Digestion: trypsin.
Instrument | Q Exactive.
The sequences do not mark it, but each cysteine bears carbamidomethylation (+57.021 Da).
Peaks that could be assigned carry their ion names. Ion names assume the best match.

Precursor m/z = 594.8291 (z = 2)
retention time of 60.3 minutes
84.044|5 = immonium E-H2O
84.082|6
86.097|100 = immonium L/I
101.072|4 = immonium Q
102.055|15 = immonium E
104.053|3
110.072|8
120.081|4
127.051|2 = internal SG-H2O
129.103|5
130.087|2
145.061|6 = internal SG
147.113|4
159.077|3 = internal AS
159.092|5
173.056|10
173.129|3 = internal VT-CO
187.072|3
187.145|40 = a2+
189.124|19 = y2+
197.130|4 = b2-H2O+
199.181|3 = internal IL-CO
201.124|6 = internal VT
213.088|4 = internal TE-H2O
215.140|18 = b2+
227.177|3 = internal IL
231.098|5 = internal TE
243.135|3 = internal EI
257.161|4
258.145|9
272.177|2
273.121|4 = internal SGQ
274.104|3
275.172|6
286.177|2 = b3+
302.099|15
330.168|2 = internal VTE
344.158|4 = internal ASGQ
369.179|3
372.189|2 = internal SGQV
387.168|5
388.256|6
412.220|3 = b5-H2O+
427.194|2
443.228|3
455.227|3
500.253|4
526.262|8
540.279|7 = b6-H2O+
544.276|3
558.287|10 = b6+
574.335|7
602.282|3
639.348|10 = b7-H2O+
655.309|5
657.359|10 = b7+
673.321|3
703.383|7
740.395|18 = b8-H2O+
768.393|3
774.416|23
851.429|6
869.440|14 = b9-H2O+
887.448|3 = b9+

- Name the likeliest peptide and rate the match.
  TIASGQVTEILG [secure, 99%]

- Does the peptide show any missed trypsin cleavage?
  The peptide contains none.